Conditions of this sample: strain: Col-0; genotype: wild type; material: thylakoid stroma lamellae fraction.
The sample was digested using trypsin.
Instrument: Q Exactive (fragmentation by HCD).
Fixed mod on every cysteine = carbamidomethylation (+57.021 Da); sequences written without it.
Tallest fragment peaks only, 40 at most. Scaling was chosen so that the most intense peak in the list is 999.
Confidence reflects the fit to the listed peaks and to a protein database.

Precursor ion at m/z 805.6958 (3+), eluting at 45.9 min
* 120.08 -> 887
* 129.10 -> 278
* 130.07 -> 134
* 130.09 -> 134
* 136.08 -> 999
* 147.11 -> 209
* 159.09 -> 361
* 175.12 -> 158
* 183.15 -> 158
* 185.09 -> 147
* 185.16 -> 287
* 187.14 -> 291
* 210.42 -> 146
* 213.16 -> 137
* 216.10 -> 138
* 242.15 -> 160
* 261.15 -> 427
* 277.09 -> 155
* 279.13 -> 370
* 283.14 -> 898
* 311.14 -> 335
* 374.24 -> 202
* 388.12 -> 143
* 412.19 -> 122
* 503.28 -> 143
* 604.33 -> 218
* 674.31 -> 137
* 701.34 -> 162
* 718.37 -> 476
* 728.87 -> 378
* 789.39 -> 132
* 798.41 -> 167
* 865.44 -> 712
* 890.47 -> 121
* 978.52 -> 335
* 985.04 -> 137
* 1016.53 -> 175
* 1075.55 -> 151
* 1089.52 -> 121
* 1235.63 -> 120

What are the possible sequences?
FYTTDFEEM[+15.9949]EQLFNTEINK (0.99)

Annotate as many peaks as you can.
136.08 is imm(Y), 283.14 is a2, 120.08 is imm(F), 865.44 is y7, 718.37 is y6, 261.15 is y2, 311.14 is b2, 978.52 is y8, 129.10 is y1-H2O, 604.33 is y5, 147.11 is y1, 374.24 is y3, 701.34 is y6-NH3, 242.15 is internal-QL, 277.09 is internal-EM[+15.9949], 503.28 is y4, 216.10 is internal-NT, 130.09 is y1-NH3, 412.19 is b3, 1235.63 is y10

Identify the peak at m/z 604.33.
Peak at m/z 604.33, assigned y5: the last 5 residues (TEINK), charge 1+.

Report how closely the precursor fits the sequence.
The error is +1.3 ppm, given a calculated m/z of 805.6947.

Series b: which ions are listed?
b2 and b3.